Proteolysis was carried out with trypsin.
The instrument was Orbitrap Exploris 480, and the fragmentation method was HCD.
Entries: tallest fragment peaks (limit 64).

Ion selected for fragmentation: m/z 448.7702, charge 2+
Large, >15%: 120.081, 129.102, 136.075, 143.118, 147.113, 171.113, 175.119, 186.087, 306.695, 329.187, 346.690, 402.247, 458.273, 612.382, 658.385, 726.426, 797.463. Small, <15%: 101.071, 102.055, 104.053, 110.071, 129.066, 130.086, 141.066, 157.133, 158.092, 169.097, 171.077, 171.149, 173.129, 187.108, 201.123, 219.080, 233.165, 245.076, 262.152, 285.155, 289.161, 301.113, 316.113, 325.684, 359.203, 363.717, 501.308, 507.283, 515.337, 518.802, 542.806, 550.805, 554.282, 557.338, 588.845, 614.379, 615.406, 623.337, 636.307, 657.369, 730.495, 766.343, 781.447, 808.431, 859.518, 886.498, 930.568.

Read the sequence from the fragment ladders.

Taking the precursor at m/z 448.7702 with its charge of 2+, we get a neutral mass of 895.526 Da.

y ions read from the C-terminal end; the starting point is water plus a proton (19.018):
y1 175.119: +156.101 = R
y2 289.161: +114.042 = N
y3 402.247: +113.086 = L/I
y5 612.382: +210.135 = a mass that would fit L/I + P
y6 726.426: +114.044 = N
y7 797.463: +71.037 = A
The last y ion falls 99.07 short of MH+, which corresponds to V

Here is the b series, read from the N-terminus and starting from a proton (1.007):
b2 171.113: +170.106 = a mass that would fit A + V, or G + L/I
b3 285.155: +114.042 = N

Sequence with mass gaps: VAN<gap 210.135>LNR. Read L as L or I.

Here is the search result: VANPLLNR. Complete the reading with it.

210.135 Da is PL, whose residues add up to 210.137.
Total: 895.524 Da calculated, 895.526 Da from the precursor.

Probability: 99%
Ion assignments: a2 143.118, y1-NH3 158.092, b2 171.113, y1 175.119, internal AN 186.087, b3 285.155, y2 289.161, y5++ 306.695, y6++ 363.717, y3 402.247, y5 612.382, y6 726.426, y7 797.463